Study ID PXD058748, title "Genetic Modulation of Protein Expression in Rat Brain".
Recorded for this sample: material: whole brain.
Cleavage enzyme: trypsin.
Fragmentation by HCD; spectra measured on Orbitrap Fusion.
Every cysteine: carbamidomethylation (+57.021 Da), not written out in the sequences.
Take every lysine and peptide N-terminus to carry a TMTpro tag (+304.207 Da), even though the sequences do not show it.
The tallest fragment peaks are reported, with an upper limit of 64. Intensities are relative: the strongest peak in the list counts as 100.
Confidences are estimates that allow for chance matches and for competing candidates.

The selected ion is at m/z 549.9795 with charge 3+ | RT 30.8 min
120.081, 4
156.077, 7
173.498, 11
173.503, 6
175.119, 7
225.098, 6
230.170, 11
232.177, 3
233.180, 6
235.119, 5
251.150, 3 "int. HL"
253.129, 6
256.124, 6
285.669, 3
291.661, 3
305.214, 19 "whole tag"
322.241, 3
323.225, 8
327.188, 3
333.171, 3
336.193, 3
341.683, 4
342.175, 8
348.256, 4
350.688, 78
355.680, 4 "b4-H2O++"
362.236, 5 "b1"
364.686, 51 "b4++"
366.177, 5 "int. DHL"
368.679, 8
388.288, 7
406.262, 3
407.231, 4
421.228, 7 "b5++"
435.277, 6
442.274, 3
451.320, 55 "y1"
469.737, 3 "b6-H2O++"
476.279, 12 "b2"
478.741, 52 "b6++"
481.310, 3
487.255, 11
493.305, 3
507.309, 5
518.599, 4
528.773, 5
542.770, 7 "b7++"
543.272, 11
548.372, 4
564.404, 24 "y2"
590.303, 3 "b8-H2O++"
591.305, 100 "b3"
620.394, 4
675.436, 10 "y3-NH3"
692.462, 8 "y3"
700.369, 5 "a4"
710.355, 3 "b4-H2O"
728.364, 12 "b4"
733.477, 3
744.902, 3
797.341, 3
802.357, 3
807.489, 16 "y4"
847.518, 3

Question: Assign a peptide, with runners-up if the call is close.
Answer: GNDHLDQLK (99%)